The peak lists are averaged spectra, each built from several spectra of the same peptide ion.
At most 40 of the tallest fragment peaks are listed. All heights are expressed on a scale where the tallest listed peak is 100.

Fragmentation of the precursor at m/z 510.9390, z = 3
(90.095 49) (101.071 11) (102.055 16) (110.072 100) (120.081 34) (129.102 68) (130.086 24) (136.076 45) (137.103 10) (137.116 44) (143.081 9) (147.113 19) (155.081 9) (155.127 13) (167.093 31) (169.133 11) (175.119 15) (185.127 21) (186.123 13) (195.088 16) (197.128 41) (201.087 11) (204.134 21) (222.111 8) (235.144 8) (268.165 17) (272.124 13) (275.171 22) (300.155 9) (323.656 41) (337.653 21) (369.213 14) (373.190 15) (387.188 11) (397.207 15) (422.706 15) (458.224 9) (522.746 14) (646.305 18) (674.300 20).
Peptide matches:
1) GVH[Carbamidomethyl]EGHVAAEVIAGK 45%
2) GVHEGH[Carbamidomethyl]VAAEVIAGK 40%
3) GVHE[Carbamidomethyl]GHVAAEVIAGK 5%
Source protein: Dihydrolipoyl dehydrogenase (lpdA, P0A9P0)
Taxon: Escherichia coli
Labelled peaks for the leading candidate:
- 102.055: imm. E
- 110.072: imm. H
- 129.102: a2
- 130.086: y1-NH3
- 143.081: int. AA
- 147.113: y1
- 167.093: int. GH-CO
- 185.127: int. IA
- 186.123: y2-H2O
- 195.088: int. GH
- 201.087: int. AE
- 204.134: y2
- 272.124: int. AAE
- 275.171: y3
- 300.155: int. AEV
- 337.653: b6²⁺
- 387.188: b7²⁺
- 422.706: b8²⁺
- 458.224: b9²⁺
- 522.746: b10²⁺
- 646.305: a6
- 674.300: b6

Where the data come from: Sample organism: Escherichia coli. The fragments were produced by HCD.